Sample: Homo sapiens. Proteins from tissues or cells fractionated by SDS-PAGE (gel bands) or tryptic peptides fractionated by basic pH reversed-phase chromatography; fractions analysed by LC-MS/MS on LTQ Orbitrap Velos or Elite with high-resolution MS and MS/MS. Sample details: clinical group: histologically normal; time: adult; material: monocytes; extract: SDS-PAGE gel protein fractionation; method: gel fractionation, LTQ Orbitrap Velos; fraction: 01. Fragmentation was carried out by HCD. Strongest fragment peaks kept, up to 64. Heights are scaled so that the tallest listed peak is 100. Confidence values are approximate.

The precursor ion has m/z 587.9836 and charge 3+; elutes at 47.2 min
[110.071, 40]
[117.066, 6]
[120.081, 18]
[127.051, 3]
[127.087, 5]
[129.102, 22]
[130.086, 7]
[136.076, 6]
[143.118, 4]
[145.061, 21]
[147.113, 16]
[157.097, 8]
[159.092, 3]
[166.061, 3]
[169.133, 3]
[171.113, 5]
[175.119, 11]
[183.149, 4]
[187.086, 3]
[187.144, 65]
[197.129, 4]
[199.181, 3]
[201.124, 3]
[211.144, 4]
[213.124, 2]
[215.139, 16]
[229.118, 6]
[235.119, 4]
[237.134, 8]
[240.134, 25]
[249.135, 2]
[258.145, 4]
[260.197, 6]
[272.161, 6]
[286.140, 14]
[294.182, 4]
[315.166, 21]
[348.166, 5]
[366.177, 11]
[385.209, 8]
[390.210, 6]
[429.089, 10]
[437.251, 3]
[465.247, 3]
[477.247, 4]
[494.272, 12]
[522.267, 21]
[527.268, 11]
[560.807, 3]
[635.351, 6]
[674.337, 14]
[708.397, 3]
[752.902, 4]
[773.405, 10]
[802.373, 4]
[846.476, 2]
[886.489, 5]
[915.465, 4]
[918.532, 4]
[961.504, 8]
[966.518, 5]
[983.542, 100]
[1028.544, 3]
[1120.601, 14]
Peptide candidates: {"[Carbamyl]-TLGVEVHPLVFHTNR": "99%"}
Modified residues: carbamylation on the N-terminus
Elemental formula: C79H124N24O22
Calculated mass: 1760.9322 Da
Share of listed intensity explained: 64%
From protein: GTP-binding nuclear protein Ran (RAN, P62826)
Residues: 42-56
Protein's organism: Homo sapiens
Ion assignments:
imm(H): 110.071
a1+: 117.066
imm(F): 120.081
int. GV-CO: 129.102
int. LG-CO: 143.118
b1+: 145.061
int. GV: 157.097
int. LG: 171.113
y1+: 175.119
int. PL-CO: 183.149
int. VE-CO: 201.124
int. PL: 211.144
int. VE: 229.118
int. HP: 235.119
int. VH: 237.134
b2-H2O+: 240.134
b2+: 258.145
int. GVE: 286.140
b3+: 315.166
int. EVH-H2O: 348.166
int. EVH: 366.177
int. GVEV: 385.209
y3+: 390.210
int. VEVH: 465.247
y4+: 527.268
y9++: 560.807
y5+: 674.337
y13++: 752.902
y6+: 773.405
y7+: 886.489
y8-NH3+: 966.518
y8+: 983.542
y9+: 1120.601